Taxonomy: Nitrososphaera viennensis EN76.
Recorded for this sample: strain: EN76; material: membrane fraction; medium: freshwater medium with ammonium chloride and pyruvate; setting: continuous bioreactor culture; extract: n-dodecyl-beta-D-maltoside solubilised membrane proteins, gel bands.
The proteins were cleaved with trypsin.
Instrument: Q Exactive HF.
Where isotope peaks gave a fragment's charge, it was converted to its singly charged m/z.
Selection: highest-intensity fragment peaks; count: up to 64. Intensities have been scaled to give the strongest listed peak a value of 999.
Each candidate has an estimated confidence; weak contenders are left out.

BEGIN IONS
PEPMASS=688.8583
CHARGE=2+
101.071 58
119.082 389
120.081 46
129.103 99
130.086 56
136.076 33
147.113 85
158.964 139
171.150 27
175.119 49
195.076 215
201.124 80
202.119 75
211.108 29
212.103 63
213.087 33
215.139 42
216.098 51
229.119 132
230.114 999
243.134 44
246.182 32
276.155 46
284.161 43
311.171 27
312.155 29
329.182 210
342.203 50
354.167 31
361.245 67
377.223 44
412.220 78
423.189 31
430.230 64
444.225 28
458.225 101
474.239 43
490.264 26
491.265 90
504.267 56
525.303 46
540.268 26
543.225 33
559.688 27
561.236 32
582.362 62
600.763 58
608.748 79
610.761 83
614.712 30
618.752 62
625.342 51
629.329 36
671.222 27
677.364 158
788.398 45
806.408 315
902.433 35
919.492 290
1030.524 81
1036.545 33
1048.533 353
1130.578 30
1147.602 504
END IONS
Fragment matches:
* 147.113 = y1 +K
* 246.182 = y2 +V
* 377.223 = y3 +M
* 491.265 = y4 +N
* 677.364 = y6 +SV
* 806.408 = y7 +E
* 919.492 = y8 +I
* 1048.533 = y9 +E
* 1147.602 = y10 +V
* 230.114 = b2 +TQ
* 329.182 = b3 +V
* 458.225 = b4 +E
* 129.103 = y1-H2O
* 130.086 = y1-NH3
* 474.239 = y4-NH3
* 788.398 = y7-H2O
* 1030.524 = y9-H2O
* 1130.578 = y10-NH3
* 629.329 = y11-H2O^2+
* 212.103 = b2-H2O
* 213.087 = b2-NH3
* 311.171 = b3-H2O
* 312.155 = b3-NH3
* 202.119 = a2
* 430.230 = a4
* 201.124 = internal-VE-CO
* 211.108 = internal-VE-H2O
* 215.139 = internal-EI-CO
* 229.119 = internal-VE
* 243.134 = internal-EI
* 342.203 = internal-VEI
* 444.225 = internal-VNMV
* 101.071 = imm(Q)
Candidates, best first:
  TQVEIESVNMVK - 99%
PTMs: none | Theoretical neutral mass: 1375.7017 Da | Precursor error: +0.2 ppm | Intensity explained: 68% | Bonds covered: 9 of 11 | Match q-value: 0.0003 | Neutral mass: 1375.702 Da | Residues whose order the peaks leave open: T1-Q2, S7-V8